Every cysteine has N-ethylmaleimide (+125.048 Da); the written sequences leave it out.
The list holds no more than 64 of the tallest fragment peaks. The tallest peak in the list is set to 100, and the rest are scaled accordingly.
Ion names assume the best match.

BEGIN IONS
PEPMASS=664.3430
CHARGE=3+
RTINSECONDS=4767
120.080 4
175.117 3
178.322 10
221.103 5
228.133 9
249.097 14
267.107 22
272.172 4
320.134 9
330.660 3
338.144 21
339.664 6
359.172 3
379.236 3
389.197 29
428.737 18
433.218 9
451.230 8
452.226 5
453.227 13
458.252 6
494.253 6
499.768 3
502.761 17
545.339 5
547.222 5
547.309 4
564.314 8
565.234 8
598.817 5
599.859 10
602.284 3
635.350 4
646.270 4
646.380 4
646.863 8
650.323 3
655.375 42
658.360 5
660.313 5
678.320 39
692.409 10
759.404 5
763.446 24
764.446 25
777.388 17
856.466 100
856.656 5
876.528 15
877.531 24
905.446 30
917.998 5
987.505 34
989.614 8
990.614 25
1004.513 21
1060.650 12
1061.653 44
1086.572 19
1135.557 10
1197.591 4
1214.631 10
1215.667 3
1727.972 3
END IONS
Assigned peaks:
175.117 → y1
272.172 → y2
458.252 → y3
658.360 → y5
856.466 → y7
428.737 → y7^2
987.505 → y8
494.253 → y8^2
1086.572 → y9
1214.631 → y10
565.234 → b6
678.320 → b7
339.664 → b7^2
777.388 → b8
389.197 → b8^2
905.446 → b9
453.227 → b9^2
1004.513 → b10
502.761 → b10^2
1135.557 → b11
598.817 → y10-18^2
547.222 → b6-18
660.313 → b7-18
330.660 → b7-18^2
650.323 → a7
228.133 → internal-VQ
359.172 → internal-QVM
ID: HDAPGSLVQVMPTSIWPR 99%
Mods: none
Molecular formula: C89H139N25O25S
Monoisotopic mass: 1990.0095 Da
Bond coverage: 10 of 17
Precursor neutral mass: 1990.007 Da
Order not shown by the fragments: H1-S6, P12-T13, S14-I15

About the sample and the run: The study covers Yarrowia lipolytica and Rhodotorula toruloides. The sample: strain: IFO0880; material: cells; method: label-free data-dependent acquisition, Orbitrap Fusion Lumos. Digestion: trypsin. Tandem mass spectra were obtained by HCD.